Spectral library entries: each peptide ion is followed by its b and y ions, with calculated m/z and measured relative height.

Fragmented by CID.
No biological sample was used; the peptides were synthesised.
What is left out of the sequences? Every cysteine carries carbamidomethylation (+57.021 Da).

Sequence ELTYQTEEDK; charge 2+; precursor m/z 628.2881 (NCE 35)
243.134 23 b2
262.140 31 y2
311.140 5 y5++
344.182 15 b3
375.169 7 y6++
391.182 28 y3
456.701 51 y7++
507.245 70 b4
520.225 58 y4
563.767 54 y9++
621.273 100 y5
635.304 6 b5
736.351 19 b6
749.331 84 y6
865.394 32 b7
912.395 53 y7
994.436 26 b8
1013.442 41 y8
1109.463 51 b9
1126.526 21 y9

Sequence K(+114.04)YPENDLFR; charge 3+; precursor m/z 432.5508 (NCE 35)
175.119 9 y1
218.139 6 y3++
252.134 2 b3++
275.653 6 y4++
316.656 20 b4++
322.187 100 y2
332.674 33 y5++
373.677 35 b5++
406.208 60 b2
435.271 5 y3
445.722 62 y7++
487.733 54 b7++
503.261 2 b3
527.254 1 y8++
550.298 32 y4
561.267 3 b8++
632.304 26 b4
664.341 17 y5
746.347 5 b5
861.374 10 b6

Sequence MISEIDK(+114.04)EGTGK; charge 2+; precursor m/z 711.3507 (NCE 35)
204.134 1 y2
245.132 10 b2
305.182 4 y3
332.164 7 b3
362.203 16 y4
424.709 2 y7++
461.206 15 b4
481.251 14 y8++
491.246 18 y5
530.753 1 b8++
545.772 1 y9++
574.291 7 b5
589.288 100 y10++
645.830 15 y11++
689.317 14 b6
733.384 30 y6
848.411 71 y7
931.455 10 b7
961.495 37 y8
1060.498 12 b8
1090.537 16 y9
1117.519 4 b9
1177.570 61 y10
1218.567 7 b10
1275.589 3 b11
1290.654 2 y11

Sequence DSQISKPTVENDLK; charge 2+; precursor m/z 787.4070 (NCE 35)
260.197 8 y2
331.125 9 b3
375.224 1 y3
444.209 9 b4
489.267 6 y4
531.241 6 b5
565.806 1 y10++
600.299 2 b11++
618.309 7 y5
622.348 5 y11++
657.812 2 b12++
659.336 2 b6
686.378 5 y12++
717.378 3 y6
729.894 37 y13++
756.389 2 b7
818.425 2 y7
915.478 100 y8
956.505 4 b9
1043.573 16 y9
1085.547 4 b10
1130.605 42 y10
1199.590 3 b11
1243.689 8 y11
1314.617 24 b12
1427.701 5 b13

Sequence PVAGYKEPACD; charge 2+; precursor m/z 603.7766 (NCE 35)
197.128 14 b2
268.166 9 b3
294.075 17 y2
325.187 4 b4
365.113 2 y3
441.687 2 y7++
457.243 6 b9++
462.165 23 y4
470.197 2 y8++
488.250 13 b5
505.716 4 y9++
537.258 70 b10++
555.250 6 y10++
591.208 8 y5
616.345 5 b6
719.303 21 y6
745.388 18 b7
842.441 2 b8
882.366 12 y7
913.478 29 b9
939.388 32 y8
1010.425 100 y9
1109.493 5 y10

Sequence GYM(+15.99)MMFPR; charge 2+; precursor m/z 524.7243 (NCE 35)
175.119 5 y1
221.092 5 b2
272.172 42 y2
368.127 27 b3
414.682 100 y6++
419.240 88 y3
496.214 39 y7++
499.168 13 b4
550.281 32 y4
630.208 60 b5
681.321 69 y5
777.277 51 b6
828.357 30 y6
874.330 4 b7

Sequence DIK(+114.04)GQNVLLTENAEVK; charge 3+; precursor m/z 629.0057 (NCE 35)
188.116 4 y3++
229.118 14 b2
246.181 13 y2
328.672 6 b5++
345.177 4 y6++
375.224 8 y3
385.693 6 b6++
395.701 9 y7++
435.227 42 b7++
446.261 11 y4
452.243 24 y8++
471.256 28 b3
491.769 66 b8++
508.785 29 y9++
528.278 14 b4
548.311 91 b9++
558.319 11 y10++
560.304 31 y5
598.835 53 b10++
615.340 16 y11++
656.336 13 b5
663.357 21 b11++
679.370 9 y12++
689.346 50 y6
707.880 24 y13++
720.378 18 b12++
755.897 20 b13++
770.379 11 b6
790.394 100 y7
820.418 39 b14++
828.949 61 y14++
869.448 54 b7
885.491 23 y15++
903.478 52 y8
982.532 23 b8
1016.562 19 y9
1095.616 6 b9
1115.631 1 y10

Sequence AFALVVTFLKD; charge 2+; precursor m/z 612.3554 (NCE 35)
219.113 6 b2
262.140 21 y2
290.150 13 b3
361.708 6 y6++
375.224 13 y3
403.234 28 b4
502.302 77 b5
503.303 26 y9++
522.292 23 y4
545.837 100 b10++
576.837 17 y10++
601.371 87 b6
623.340 21 y5
702.419 30 b7
722.408 38 y6
821.477 32 y7
849.487 11 b8
934.561 11 y8
962.571 85 b9
1005.598 17 y9
1090.666 15 b10